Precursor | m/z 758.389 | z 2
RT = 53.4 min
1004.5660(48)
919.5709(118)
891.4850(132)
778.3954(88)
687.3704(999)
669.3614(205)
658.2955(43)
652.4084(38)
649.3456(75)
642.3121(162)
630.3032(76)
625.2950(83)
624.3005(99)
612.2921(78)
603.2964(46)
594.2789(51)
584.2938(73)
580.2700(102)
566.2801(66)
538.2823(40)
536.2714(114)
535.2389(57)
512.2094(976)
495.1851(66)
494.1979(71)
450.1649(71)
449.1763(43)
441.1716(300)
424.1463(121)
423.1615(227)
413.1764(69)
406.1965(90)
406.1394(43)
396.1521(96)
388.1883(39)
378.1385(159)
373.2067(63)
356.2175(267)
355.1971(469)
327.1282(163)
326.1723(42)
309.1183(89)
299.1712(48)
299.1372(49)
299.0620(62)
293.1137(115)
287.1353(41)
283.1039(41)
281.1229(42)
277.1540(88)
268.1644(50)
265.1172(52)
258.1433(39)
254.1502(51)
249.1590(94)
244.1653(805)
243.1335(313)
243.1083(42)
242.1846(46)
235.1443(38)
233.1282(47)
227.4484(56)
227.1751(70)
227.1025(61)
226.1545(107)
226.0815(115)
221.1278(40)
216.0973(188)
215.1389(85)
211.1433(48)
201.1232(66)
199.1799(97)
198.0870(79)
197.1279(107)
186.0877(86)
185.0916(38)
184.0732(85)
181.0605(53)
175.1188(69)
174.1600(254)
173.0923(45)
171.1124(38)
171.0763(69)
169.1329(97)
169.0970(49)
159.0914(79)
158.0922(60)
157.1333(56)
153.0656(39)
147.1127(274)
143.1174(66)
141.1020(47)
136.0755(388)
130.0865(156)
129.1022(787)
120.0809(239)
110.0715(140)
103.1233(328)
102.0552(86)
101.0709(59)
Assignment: [-17.0265]-QNTNAILELYEPK
ID confidence: 0.99
Modified residues: cyclisation to pyroglutamate on the N-terminus
Theoretical neutral mass: 1514.7617 Da
Explained intensity: 50%
Bonds covered: 11 of 12
Protein's organism: Drosophila melanogaster
Measured neutral mass: 1514.763 Da
Order taken from the database: Q1-N2
Ions assigned: Imm-Q (101.0709); Imm-E (102.0552); y1-H2O (129.1022); y1-NH3 (130.0865); Imm-Y (136.0755); y1 (147.1127); a2 (198.0870); b2 (226.0815); y2-H2O (226.1545); y2 (244.1653); int. TNA (287.1353); a3 (299.1372); int. NAI (299.1712); b3-H2O (309.1183); b3 (327.1282); y3-H2O (355.1971); int. ILE (356.2175); y3 (373.2067); int. ELY-H2O (388.1883); int. ELY (406.1965); a4 (413.1764); b4-H2O (423.1615); b4-NH3 (424.1463); b4 (441.1716); b5-H2O (494.1979); b5-NH3 (495.1851); b5 (512.2094); int. ELYE (535.2389); y4 (536.2714); b6 (625.2950); y5 (649.3456); y6 (778.3954); y7 (891.4850); y8 (1004.5660)

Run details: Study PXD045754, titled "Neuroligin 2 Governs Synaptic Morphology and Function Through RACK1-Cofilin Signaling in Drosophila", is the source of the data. Sample organism: Drosophila melanogaster. The sample: extract: affinity pull-down. The peptides result from digestion with trypsin. Fragmentation by HCD; spectra measured on Q Exactive.